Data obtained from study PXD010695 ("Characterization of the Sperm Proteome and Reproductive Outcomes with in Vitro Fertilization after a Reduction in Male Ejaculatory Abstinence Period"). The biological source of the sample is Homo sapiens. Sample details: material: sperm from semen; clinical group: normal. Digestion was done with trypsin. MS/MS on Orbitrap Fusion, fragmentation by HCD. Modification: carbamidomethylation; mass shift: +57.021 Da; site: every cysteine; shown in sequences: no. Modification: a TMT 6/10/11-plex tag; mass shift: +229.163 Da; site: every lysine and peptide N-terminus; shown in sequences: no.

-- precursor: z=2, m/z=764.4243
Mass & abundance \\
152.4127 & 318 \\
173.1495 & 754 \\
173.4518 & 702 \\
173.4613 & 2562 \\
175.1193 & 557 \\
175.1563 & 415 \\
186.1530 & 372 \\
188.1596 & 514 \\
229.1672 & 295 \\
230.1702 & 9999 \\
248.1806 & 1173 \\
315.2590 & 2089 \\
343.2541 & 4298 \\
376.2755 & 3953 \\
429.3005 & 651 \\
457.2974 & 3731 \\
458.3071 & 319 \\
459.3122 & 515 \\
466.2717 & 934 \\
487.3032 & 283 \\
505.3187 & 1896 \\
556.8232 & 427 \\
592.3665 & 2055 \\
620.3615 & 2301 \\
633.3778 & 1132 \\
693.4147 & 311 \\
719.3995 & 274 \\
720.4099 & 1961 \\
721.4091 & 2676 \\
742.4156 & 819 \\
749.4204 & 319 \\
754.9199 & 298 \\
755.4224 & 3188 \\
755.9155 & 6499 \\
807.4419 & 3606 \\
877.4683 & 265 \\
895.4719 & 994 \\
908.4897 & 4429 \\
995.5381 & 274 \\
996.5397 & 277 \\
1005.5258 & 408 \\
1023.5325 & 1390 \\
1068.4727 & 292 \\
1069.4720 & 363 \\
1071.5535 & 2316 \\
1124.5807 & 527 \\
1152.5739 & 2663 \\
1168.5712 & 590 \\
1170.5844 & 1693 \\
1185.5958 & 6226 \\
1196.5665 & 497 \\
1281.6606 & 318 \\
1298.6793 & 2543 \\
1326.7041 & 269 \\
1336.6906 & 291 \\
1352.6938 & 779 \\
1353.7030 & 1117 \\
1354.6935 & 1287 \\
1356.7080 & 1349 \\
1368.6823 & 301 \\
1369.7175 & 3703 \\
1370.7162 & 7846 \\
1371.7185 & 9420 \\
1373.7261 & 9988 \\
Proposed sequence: LNYTSSQEK
Assignment confidence: high
Other possibilities: none found
Modifications: only the fixed ones | Chemical formula: C61[13C]8H112N14[15N]2O22 | Calculated monoisotopic mass: 1526.8346 Da | Precursor error: -0.4 ppm | Matched intensity: 57% | Source protein: Testis-specific expressed protein 55 (TEX55, Q96M34) | Position in protein: 450-458 | Observed mass: 1526.834 Da
Peak labels: 230.1702 (whole tag); 755.9155 (parent-NH3++); 1185.5958 (y(8)+); 908.4897 (y(6)+); 343.2541 (b(1)+); 376.2755 (y(1)+); 457.2974 (b(2)+); 807.4419 (y(5)+); 755.4224 (parent-H2O++); 721.4091 (b(4)+); 1152.5739 (b(8)+); 1071.5535 (y(7)+); 620.3615 (b(3)+); 315.2590 (a(1)+); 592.3665 (a(3)+); 720.4099 (y(4)+); 505.3187 (y(2)+); 1023.5325 (b(7)+); 633.3778 (y(3)+); 895.4719 (b(6)+); 429.3005 (a(2)+); 1168.5712 (y(8)-NH3+); 1124.5807 (a(8)+); 1005.5258 (b(7)-H2O+); 693.4147 (a(4)+); 487.3032 (y(2)-H2O+); 996.5397 (a(7)+ iso1); 995.5381 (a(7)+); 877.4683 (b(6)-H2O+)